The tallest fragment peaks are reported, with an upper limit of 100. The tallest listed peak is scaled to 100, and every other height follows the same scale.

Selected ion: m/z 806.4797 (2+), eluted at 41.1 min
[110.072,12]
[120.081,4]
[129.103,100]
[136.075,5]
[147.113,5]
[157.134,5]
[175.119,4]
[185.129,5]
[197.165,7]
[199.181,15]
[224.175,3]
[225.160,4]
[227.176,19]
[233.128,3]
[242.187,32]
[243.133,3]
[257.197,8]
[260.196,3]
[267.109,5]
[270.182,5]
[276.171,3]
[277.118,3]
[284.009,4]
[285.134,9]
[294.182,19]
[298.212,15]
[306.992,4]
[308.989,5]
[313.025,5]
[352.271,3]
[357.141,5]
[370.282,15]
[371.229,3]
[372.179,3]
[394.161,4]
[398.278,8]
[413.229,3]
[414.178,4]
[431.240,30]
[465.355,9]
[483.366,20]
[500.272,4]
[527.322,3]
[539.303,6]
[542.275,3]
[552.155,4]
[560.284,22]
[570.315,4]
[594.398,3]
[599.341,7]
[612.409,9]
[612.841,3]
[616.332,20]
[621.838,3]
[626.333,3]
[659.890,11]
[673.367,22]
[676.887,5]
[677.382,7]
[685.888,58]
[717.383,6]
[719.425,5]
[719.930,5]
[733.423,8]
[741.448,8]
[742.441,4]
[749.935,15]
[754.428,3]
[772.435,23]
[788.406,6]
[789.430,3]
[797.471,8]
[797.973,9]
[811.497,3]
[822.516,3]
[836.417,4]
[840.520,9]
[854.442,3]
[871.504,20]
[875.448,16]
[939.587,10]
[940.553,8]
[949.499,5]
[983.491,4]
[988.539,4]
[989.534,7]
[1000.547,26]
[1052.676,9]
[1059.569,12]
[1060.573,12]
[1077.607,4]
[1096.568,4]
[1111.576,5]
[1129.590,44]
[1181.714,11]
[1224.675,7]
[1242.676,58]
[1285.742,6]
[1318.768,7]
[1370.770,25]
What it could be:
- LKKLEEVVIEHFK, very strong, 99%
PTMs: none
Elemental formula: C76H126N18O20
Monoisotopic mass: 1610.9396 Da
Mass error: +3.3 ppm
Share of listed intensity explained: 72%
Neutral mass: 1610.945 Da
Order taken from the database: none
Matched peaks:
immonium H: 110.072
immonium F: 120.081
y(1)-H2O: 129.103
y(1): 147.113
b(2)-H2O: 224.175
b(2)-NH3: 225.160
b(2): 242.187
LE internal: 243.133
KK internal: 257.197
EH internal: 267.109
y(2)-H2O: 276.171
HF internal: 285.134
y(2): 294.182
b(3)-H2O: 352.271
b(3): 370.282
b(6) 2+: 371.229
LEE internal: 372.179
y(3)-H2O: 413.229
EHF internal: 414.178
y(3): 431.240
b(4)-H2O: 465.355
b(4): 483.366
KLEE internal: 500.272
y(4)-H2O: 542.275
y(4): 560.284
b(5)-H2O: 594.398
b(5): 612.409
y(10)-H2O 2+: 612.841
y(10) 2+: 621.838
b(11) 2+: 659.890
y(5): 673.367
y(11)-H2O 2+: 676.887
y(11)-NH3 2+: 677.382
y(11) 2+: 685.888
b(12) 2+: 733.423
b(6): 741.448
y(12) 2+: 749.935
y(6)-H2O: 754.428
y(6): 772.435
parent-H2O 2+: 797.471
parent-H2O 2+ isotope: 797.973
b(7)-H2O: 822.516
b(7): 840.520
y(7): 871.504
b(8): 939.587
y(8): 1000.547
b(9): 1052.676
y(9)-H2O: 1111.576
y(9): 1129.590
b(10): 1181.714
y(10): 1242.676
b(11): 1318.768
y(11): 1370.770

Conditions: The analysed material came from Homo sapiens. Digestion: trypsin. The spectra were recorded with HCD fragmentation.